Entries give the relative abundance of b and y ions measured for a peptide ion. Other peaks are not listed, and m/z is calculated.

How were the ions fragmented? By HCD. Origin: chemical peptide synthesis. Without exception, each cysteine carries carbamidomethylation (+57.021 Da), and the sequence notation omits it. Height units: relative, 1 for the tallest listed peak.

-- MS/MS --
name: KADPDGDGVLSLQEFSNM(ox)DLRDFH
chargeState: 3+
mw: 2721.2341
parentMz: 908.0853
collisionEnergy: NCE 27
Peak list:
(156.077 0.80) (y1)
(200.139 0.11) (b2)
(303.145 0.35) (y2)
(315.166 1.00) (b3)
(344.182 0.04) (y5^2)
(418.172 0.06) (y3)
(475.213 0.04) (y7^2)
(484.738 0.04) (b10^2)
(527.246 0.31) (b5)
(528.254 0.16) (b11^2)
(532.235 0.06) (y8^2)
(574.273 0.11) (y4)
(584.796 0.05) (b12^2)
(648.825 0.04) (b13^2)
(649.285 0.12) (y10^2)
(687.357 0.13) (y5)
(699.294 0.14) (b7)
(713.346 0.15) (b14^2)
(777.836 0.07) (y12^2)
(786.881 0.04) (b15^2)
(802.384 0.13) (y6)
(834.378 0.07) (y13^2)
(855.384 0.16) (b9)
(877.894 0.11) (y14^2)
(887.418 0.34) (b17^2)
(934.436 0.08) (y15^2)
(949.420 0.04) (y7)
(968.468 0.19) (b10)
(1012.481 0.18) (y17^2)
(1055.500 0.14) (b11)
(1063.463 0.07) (y8)
(1098.505 0.27) (y19^2)
(1150.495 0.16) (y9)
(1153.042 0.06) (b21^2)
(1168.584 0.12) (b12)
(1204.545 0.58) (y21^2)
(1210.555 0.24) (b22^2)
(1262.058 0.06) (y22^2)
(1284.090 0.14) (b23^2)
(1296.643 0.06) (b13)
(1297.563 0.14) (y10)
(1297.577 0.14) (y23^2)

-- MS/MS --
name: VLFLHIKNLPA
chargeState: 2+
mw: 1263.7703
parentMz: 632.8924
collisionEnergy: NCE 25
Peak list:
(187.108 1.00) (y2)
(213.160 0.11) (b2)
(300.192 0.06) (y3)
(360.228 0.10) (b3)
(453.282 0.03) (y8^2)
(473.312 0.04) (b4)
(526.816 0.18) (y9^2)
(539.842 0.15) (b9^2)
(542.330 0.08) (y5)
(583.358 0.04) (y10^2)
(588.369 0.12) (b10^2)
(610.371 0.10) (b5)
(655.414 0.08) (y6)
(723.455 0.07) (b6)
(792.473 0.16) (y7)
(851.550 0.06) (b7)
(905.557 0.09) (y8)
(965.593 0.08) (b8)
(1052.625 0.08) (y9)
(1078.677 0.94) (b9)

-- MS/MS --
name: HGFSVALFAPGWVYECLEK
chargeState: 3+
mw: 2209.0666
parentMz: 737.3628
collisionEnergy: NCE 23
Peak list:
(147.113 0.07) (y1)
(300.150 0.02) (b6^2)
(356.692 0.09) (b7^2)
(430.227 0.29) (b8^2)
(465.745 0.17) (b9^2)
(563.766 0.02) (y8^2)
(599.294 0.11) (b6)
(635.822 0.06) (b12^2)
(640.803 1.00) (y10^2)
(676.321 0.15) (y11^2)
(678.313 0.06) (y5)
(685.356 0.03) (b13^2)
(712.378 0.37) (b7)
(841.376 0.17) (y6)
(859.446 0.21) (b8)
(930.483 0.54) (b9)
(940.444 0.13) (y7)
(1084.557 0.03) (b11)
(1126.524 0.03) (y8)
(1183.545 0.06) (y9)
(1270.637 0.02) (b12)
(1280.598 0.36) (y10)

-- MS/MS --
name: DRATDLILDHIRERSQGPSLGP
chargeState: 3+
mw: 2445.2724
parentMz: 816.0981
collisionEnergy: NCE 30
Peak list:
(116.071 0.03) (y1)
(173.092 0.08) (y2)
(272.135 0.04) (b2)
(343.172 0.03) (b3)
(559.247 0.20) (b5)
(717.384 1.00) (y13^2)
(774.898 0.04) (y14^2)
(774.910 0.04) (b13^2)
(887.982 0.03) (y16^2)
(898.474 0.03) (y9)
(944.524 0.27) (y17^2)
(1013.526 0.35) (b9)
(1052.561 0.05) (y19^2)
(1088.079 0.12) (y20^2)